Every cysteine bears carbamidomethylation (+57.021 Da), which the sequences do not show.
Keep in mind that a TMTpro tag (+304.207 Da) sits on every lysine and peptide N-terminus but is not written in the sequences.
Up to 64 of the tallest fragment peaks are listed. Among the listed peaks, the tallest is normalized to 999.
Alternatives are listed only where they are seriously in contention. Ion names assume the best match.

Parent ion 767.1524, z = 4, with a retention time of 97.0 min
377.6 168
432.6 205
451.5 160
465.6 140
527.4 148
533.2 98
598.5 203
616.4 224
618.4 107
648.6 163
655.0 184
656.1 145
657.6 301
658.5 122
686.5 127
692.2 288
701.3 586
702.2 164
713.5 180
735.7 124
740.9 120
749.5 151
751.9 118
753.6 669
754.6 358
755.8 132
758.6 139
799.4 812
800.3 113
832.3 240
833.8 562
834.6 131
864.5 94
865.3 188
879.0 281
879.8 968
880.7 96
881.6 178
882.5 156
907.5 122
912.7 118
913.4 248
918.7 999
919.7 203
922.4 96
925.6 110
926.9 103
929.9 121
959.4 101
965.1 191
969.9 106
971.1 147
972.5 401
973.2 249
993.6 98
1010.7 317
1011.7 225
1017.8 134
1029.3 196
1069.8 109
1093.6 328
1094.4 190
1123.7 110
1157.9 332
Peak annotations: b5++ at 465.6, y4+ at 527.4, b9++ at 657.6, b10++ at 701.3, b11++ at 749.5, y6+ at 753.6, y6+ M+1 at 754.6, b12++ at 799.4, y13++ at 833.8, b13++ at 879.0, y7+ at 881.6, y8+ at 1010.7, y8+ M+1 at 1011.7, b16++ at 1093.6, y9+ at 1123.7
Top hit: RLELLPSAESPVCWLEQPESHQR
Match confidence: secure, 99%
Alternative assignments: n/a
Molecular formula: C128[13C]7H214N36[15N]2O41S; Theoretical neutral mass: 3064.5725 Da; Mass error: +2.6 ppm; Share of listed intensity explained: 35%; Bonds covered: 11 of 22; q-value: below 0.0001; Source protein: Mediator of RNA polymerase II transcription subunit 26 (MED26, O95402); Location: 328-350; Precursor neutral mass: 3064.580 Da

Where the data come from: Sample origin: Homo sapiens. Digestion protease: trypsin. Fragmentation = CID. Fragments were measured at unit resolution, so match them within 0.5 m/z.